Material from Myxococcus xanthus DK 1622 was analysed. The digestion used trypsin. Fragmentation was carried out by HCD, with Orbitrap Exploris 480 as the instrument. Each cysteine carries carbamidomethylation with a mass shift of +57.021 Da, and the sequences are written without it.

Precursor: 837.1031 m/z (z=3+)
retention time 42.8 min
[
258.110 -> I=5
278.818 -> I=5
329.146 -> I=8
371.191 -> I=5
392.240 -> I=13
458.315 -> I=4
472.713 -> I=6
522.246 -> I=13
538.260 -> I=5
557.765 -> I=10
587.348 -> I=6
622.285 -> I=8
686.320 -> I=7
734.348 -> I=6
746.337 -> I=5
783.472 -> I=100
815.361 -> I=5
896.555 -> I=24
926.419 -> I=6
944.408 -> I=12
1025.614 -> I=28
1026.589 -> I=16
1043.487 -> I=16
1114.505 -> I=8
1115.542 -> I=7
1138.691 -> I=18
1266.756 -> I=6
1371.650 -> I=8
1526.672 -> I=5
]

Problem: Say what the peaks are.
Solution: y4 (458.315), y5 (587.348), y7 (783.472), y7++ (392.240), y8 (896.555), y9 (1025.614), y10 (1138.691), y11 (1266.756), b7 (686.320), b8 (815.361), b9 (944.408), b10 (1043.487), b11 (1114.505), b6-NH3 (538.260), b9-H2O (926.419), int EQ (258.110), int AEQ (329.146), int EQL (371.191)

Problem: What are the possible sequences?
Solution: QQAGLGMEEVAEQLEIPVEVLAR (prob. 99%)

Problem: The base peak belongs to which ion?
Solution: The identity of the m/z 783.472 peak is y7: the last 7 residues (PVEVLAR), charge 1+.

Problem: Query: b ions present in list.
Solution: b7, b8, b9, b10 and b11.

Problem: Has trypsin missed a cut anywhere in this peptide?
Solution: No missed cleavages.